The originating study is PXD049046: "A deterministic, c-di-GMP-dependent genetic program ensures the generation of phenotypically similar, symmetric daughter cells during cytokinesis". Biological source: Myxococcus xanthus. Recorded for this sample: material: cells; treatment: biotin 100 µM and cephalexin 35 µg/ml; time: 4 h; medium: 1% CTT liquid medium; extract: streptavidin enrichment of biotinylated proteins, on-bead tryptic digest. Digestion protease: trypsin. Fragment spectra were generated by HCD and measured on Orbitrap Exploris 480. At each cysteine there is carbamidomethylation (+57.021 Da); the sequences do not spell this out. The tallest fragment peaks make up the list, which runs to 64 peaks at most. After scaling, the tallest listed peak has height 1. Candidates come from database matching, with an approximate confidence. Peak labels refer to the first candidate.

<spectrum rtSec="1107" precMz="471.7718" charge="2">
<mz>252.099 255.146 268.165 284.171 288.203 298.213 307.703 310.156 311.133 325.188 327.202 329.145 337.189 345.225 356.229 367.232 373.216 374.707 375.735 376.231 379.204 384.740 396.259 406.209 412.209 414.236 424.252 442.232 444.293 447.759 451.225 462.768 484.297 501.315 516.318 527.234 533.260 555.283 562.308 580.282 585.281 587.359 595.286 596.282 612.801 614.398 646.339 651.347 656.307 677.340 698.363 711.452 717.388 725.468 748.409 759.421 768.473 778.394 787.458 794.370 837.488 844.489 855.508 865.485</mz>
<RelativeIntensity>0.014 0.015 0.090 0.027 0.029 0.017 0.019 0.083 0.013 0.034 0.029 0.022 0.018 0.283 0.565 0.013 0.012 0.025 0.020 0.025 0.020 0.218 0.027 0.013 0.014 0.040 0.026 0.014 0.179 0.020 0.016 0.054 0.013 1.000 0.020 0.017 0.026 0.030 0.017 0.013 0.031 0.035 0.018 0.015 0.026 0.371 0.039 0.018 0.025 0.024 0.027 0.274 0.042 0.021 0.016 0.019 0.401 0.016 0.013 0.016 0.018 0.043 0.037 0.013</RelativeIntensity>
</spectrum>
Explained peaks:
ion	m/z
int. GPL	268.17
y2	288.20
y6^2	307.70
b4-H2O	311.13
int. GPLG	325.19
int. LGVG	327.20
b4	329.15
y3	345.23
y7^2	356.23
int. PLGV	367.23
y8-NH3^2	376.23
y8^2	384.74
a5	414.24
b5	442.23
y4	444.29
precursor-H2O^2	462.77
y5	501.32
y6	614.40
y7	711.45
y8	768.47
y9-H2O	837.49
y9	855.51
Interpretation: SSGPLGVGLR
Conf.: almost certain, 99%
Modified residues: none
Formula: C40H71N13O13
Theoretical neutral mass: 941.5294 Da
Precursor error: -0.4 ppm
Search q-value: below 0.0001
Observed mass: 941.529 Da
Order not shown by the fragments: L9-R10